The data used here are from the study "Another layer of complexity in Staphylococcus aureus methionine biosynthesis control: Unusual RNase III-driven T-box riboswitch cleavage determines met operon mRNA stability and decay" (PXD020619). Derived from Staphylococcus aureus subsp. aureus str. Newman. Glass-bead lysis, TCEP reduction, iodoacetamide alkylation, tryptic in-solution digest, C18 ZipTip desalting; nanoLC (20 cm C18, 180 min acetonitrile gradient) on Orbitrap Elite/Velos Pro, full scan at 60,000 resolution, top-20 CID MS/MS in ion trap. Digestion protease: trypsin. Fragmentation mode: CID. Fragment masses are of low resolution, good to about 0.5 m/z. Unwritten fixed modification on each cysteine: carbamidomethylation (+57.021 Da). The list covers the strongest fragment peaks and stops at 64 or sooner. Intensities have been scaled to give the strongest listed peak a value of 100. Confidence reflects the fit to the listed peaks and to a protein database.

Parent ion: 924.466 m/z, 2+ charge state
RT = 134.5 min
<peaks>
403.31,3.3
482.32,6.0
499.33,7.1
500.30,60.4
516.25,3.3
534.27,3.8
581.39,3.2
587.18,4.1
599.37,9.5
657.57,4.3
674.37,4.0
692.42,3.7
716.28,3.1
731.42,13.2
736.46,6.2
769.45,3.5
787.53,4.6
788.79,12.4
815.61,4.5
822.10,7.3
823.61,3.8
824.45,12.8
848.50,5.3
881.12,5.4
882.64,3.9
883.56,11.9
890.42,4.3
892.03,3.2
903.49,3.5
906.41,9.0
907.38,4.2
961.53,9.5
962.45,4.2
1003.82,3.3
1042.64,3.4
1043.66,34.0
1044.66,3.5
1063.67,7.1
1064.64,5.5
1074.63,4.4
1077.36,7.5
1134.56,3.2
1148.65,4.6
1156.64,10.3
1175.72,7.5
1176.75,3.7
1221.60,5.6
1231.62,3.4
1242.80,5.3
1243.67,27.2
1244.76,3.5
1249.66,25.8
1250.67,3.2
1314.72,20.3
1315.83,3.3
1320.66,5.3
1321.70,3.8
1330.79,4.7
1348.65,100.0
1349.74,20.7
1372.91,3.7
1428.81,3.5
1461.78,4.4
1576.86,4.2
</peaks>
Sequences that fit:
1. SLADFASLCFHVPFTK(+8) | 99%
Share of listed intensity explained: 75%
Bond coverage: 13 of 15
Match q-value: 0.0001
Protein's organism: Staphylococcus aureus
Observed mass: 1846.917 Da
Residues the ladder does not order: F14-K16
Peak annotations: {"403.31": "y3", "482.32": "y4-H2O", "500.30": "y4", "516.25": "b5-H2O", "534.27": "b5", "581.39": "y5-H2O", "599.37": "y5", "674.37": "b7-H2O", "692.42": "b7", "731.42": "y12 2+", "736.46": "y6", "787.53": "b8-H2O", "788.79": "y13 2+", "824.45": "y14 2+", "881.12": "y15 2+", "883.56": "y7", "1043.66": "y8", "1044.66": "y8 isotope", "1156.64": "y9", "1221.60": "a11", "1231.62": "b11-H2O", "1243.67": "y10", "1244.76": "y10 isotope", "1249.66": "b11", "1250.67": "b11 isotope", "1314.72": "y11", "1315.83": "y11 isotope", "1320.66": "a12", "1330.79": "b12-H2O", "1348.65": "b12", "1349.74": "b12 isotope", "1461.78": "y12", "1576.86": "y13"}